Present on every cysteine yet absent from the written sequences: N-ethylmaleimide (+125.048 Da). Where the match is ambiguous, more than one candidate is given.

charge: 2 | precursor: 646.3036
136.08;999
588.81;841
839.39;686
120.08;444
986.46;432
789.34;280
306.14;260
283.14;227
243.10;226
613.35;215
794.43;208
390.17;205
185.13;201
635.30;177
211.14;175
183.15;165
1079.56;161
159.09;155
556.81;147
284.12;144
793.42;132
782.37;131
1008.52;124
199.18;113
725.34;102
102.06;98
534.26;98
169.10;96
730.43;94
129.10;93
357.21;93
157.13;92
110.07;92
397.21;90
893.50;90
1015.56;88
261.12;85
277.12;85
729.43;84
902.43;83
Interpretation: AAYFGFYDTAR(+10) - 0.99
Elemental formula: C55[13C]6H80N10[15N]4O17; Explained intensity: 41%; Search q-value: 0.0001; From protein: ADP,ATP carrier protein (sesB, Q26365); Organism: Drosophila melanogaster; Precursor neutral mass: 1290.593 Da
Peaks accounted for: y1 185.13 | y3 357.21 | y5 635.30 | y6 782.37 | y7 839.39 | y8 986.46 | b3 306.14 | immonium F 120.08 | immonium Y 136.08

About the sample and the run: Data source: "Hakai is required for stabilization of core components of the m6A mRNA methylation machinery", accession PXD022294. Biological source: Drosophila melanogaster. Experimental condition: strain: S2R+; material: cells; silac mix: Hakai knockdown (heavy) vs lacZ control knockdown (light), forward. Cleaved with trypsin. Instrument: Q Exactive Plus; fragmentation: HCD.